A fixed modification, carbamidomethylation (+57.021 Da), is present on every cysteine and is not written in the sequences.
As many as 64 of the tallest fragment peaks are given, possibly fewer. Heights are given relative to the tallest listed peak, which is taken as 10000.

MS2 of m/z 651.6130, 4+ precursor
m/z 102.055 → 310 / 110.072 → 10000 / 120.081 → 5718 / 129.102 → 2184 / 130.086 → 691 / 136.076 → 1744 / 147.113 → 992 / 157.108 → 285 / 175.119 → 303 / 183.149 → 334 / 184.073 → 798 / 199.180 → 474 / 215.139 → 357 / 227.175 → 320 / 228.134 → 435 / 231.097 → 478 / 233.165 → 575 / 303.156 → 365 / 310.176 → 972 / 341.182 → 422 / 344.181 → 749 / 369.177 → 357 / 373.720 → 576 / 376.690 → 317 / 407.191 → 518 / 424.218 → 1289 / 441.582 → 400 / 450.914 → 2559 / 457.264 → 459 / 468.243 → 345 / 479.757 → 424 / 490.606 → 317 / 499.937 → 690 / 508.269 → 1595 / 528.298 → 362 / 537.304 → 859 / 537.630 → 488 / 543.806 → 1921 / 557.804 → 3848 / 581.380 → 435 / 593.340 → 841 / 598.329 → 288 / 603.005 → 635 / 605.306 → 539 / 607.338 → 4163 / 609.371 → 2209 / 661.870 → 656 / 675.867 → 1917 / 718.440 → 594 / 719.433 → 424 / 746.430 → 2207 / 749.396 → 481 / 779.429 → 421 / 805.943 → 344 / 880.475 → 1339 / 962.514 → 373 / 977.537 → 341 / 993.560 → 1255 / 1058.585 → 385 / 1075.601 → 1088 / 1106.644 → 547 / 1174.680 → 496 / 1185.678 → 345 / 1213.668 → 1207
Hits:
1. RPILEHPDGVVHFLLTELLNYK (prob. 99%)
Mods: none
Precursor error: -1.6 ppm
Share of listed intensity explained: 84%
Cleavages seen: 16 of 21
Precursor neutral mass: 2602.423 Da
Order not shown by the fragments: R1-E5, P7-D8
Peak annotations:
- 102.055: Imm-E
- 110.072: Imm-H
- 120.081: Imm-F
- 129.102: y(1)-18
- 130.086: y(1)-17
- 136.076: Imm-Y
- 147.113: y(1)
- 175.119: b(3)-18^2
- 199.180: int IL-28
- 215.139: int LT
- 227.175: int IL
- 228.134: int LN
- 231.097: int TE
- 310.176: y(2)
- 344.181: int LTE
- 369.177: int PDGV
- 373.720: b(6)^2
- 407.191: y(3)-17
- 424.218: y(3)
- 450.914: b(12)^3
- 457.264: int LLTE
- 468.243: int PDGVV
- 479.757: b(8)^2
- 499.937: b(13)^3
- 508.269: b(9)^2
- 537.304: y(4)
- 537.630: b(14)^3
- 557.804: b(10)^2
- 581.380: a(5)
- 598.329: b(11)-18^2
- 605.306: int PDGVVH
- 607.338: b(11)^2
- 609.371: b(5)
- 675.867: b(12)^2
- 718.440: a(6)
- 746.430: b(6)
- 749.396: b(13)^2
- 779.429: y(6)
- 805.943: b(14)^2
- 880.475: y(7)
- 977.537: b(17)^2
- 993.560: y(8)
- 1106.644: y(9)
- 1185.678: a(11)
- 1213.668: b(11)

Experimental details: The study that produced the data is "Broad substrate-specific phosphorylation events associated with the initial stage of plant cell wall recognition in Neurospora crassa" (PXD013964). The biological material was derived from Neurospora crassa. Conditions of this sample: strain: FGSC 2489; genotype: wild type; medium: Vogel's salts, pre-grown on 2% sucrose; treatment: glucomannodextrins; dose: 2 mM; time: 2 minute. The enzyme used for digestion was trypsin. Source instrument: Q Exactive.